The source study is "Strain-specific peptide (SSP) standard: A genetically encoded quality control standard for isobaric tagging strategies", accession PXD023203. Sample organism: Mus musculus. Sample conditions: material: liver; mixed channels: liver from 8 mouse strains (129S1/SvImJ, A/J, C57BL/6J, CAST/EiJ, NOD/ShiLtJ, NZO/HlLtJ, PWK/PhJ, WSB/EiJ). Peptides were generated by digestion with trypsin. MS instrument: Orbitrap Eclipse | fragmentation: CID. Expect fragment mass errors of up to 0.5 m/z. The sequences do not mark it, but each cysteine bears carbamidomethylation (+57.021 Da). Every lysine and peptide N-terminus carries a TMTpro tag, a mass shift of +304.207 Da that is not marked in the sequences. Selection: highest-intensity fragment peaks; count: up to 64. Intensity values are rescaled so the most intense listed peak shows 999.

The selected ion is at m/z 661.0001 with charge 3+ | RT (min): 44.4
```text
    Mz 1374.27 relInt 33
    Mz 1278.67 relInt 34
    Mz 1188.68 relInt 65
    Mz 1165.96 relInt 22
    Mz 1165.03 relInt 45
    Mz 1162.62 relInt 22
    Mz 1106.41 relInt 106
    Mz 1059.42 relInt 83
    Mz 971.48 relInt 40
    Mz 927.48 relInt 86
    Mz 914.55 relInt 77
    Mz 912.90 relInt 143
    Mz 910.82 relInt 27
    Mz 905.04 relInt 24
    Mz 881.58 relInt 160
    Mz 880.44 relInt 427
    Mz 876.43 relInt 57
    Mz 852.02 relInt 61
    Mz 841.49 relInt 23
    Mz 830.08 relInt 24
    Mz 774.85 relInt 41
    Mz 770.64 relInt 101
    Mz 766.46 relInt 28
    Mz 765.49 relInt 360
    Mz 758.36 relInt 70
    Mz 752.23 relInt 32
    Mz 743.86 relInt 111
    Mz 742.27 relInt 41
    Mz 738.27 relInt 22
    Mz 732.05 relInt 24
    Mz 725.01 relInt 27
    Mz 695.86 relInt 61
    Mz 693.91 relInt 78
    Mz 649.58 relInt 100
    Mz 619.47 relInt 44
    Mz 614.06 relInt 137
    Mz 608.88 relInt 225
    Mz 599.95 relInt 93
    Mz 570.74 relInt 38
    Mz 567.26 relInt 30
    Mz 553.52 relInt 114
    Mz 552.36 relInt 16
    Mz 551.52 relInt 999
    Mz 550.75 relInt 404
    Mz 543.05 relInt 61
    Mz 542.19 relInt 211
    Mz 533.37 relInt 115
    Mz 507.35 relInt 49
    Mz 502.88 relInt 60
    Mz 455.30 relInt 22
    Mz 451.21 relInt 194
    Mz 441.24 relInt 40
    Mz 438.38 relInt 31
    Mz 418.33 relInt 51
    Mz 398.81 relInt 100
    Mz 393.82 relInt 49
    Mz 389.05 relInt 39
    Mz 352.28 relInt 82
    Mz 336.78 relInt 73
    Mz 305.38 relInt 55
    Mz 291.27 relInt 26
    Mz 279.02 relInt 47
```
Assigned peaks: y3²⁺ (352.28); b1 (418.33); y1 (451.21); y6²⁺ (502.88); y7-H2O²⁺ (542.19); y7²⁺ (551.52); b7²⁺ (553.52); y8-H2O²⁺ (599.95); y8²⁺ (608.88); y10²⁺ (732.05); b4 (765.49); b4 M+1 (766.46); b5 (880.44); b5 M+1 (881.58); b7 (1106.41); b9 (1278.67)
Peptide: ITMDDPEGDHDK
Assignment confidence: high, 99%
Formula: C71[13C]14H135N17[15N]4O30S
Explained intensity: 52%
Bond coverage: 8 of 11
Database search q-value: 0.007
Organism: Mus musculus
Neutral mass: 1979.978 Da
Order not shown by the fragments: M3-D4, G8-D9, H10-D11